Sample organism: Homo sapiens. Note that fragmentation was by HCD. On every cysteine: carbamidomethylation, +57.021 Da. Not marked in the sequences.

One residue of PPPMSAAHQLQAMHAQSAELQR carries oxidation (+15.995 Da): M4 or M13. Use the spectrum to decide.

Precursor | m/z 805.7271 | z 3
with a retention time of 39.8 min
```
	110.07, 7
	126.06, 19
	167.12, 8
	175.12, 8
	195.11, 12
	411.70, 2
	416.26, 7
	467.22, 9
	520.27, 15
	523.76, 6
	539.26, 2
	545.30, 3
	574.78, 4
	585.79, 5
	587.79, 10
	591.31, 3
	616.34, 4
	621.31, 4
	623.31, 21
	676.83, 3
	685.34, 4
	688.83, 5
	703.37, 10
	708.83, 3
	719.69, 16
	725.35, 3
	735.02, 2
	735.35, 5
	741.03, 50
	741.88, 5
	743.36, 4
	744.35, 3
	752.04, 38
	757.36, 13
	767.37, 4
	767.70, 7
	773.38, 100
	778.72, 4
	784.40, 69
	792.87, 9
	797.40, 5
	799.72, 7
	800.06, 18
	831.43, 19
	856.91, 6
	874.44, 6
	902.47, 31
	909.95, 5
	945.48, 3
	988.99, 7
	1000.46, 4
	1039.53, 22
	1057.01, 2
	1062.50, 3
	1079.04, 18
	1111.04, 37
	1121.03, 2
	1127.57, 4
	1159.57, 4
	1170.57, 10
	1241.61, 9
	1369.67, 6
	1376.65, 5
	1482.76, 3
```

Site = M4; peptide = PPPM[Oxidation]SAAHQLQAMHAQSAELQR. M4 fits b(11)(2+) at 587.79, b(12)(2+) at 623.31 and y(10) at 1170.57; the alternative, M13, fails to.

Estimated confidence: 99%
Peak labels: Imm-H at 110.07 | a(2) at 167.12 | y(1) at 175.12 | b(2) at 195.11 | y(3) at 416.26 | b(9)(2+) at 467.22 | y(9)(2+) at 520.27 | b(10)(2+) at 523.76 | y(4) at 545.30 | y(10)(2+) at 585.79 | b(11)(2+) at 587.79 | y(5) at 616.34 | y(11)(2+) at 621.31 | b(12)(2+) at 623.31 | y(12)-NH3(2+) at 676.83 | y(12)(2+) at 685.34 | b(13)(2+) at 688.83 | y(6) at 703.37 | y(20)(3+) at 741.03 | y(13)(2+) at 741.88 | b(14)(2+) at 757.36 | y(21)(3+) at 773.38 | precursor-CH4SO(3+) at 784.40 | b(15)(2+) at 792.87 | y(14)-NH3(2+) at 797.40 | precursor-H2O(3+) at 799.72 | precursor-NH3(3+) at 800.06 | y(7) at 831.43 | b(16)(2+) at 856.91 | y(15)(2+) at 874.44 | y(8) at 902.47 | y(16)(2+) at 909.95 | y(17)(2+) at 945.48 | y(18)(2+) at 988.99 | b(19)(2+) at 1000.46 | y(9) at 1039.53 | b(20)(2+) at 1057.01 | y(19)(2+) at 1062.50 | y(20)-CH4SO(2+) at 1079.04 | y(20)(2+) at 1111.04 | b(21)(2+) at 1121.03 | y(21)-CH4SO(2+) at 1127.57 | y(21)(2+) at 1159.57 | y(10) at 1170.57 | y(11) at 1241.61 | y(12) at 1369.67 | b(13) at 1376.65 | y(13) at 1482.76